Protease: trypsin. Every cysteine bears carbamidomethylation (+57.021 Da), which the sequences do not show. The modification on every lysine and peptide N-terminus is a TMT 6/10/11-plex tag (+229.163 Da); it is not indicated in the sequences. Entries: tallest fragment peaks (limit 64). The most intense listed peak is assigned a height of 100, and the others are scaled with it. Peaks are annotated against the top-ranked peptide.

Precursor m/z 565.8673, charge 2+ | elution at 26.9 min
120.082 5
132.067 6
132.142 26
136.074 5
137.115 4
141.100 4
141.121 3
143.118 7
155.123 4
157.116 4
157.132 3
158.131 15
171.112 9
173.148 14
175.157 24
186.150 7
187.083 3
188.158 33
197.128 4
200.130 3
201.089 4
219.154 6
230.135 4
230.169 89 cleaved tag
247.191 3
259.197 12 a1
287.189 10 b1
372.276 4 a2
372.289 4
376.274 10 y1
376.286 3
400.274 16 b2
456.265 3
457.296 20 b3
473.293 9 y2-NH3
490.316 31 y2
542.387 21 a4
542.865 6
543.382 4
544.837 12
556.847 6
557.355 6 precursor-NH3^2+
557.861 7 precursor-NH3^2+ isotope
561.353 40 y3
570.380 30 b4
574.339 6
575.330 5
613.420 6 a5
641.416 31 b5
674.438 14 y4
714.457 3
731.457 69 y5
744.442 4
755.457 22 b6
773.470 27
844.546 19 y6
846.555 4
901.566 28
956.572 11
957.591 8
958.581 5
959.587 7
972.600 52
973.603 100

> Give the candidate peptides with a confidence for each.
1. GIGLANK	0.98

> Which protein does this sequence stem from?
GTP cyclohydrolase II (HaLaN_29823, A0A6A0AF37, Haematococcus lacustris), residues 158 to 164 (other genes whose proteins hold it: 1).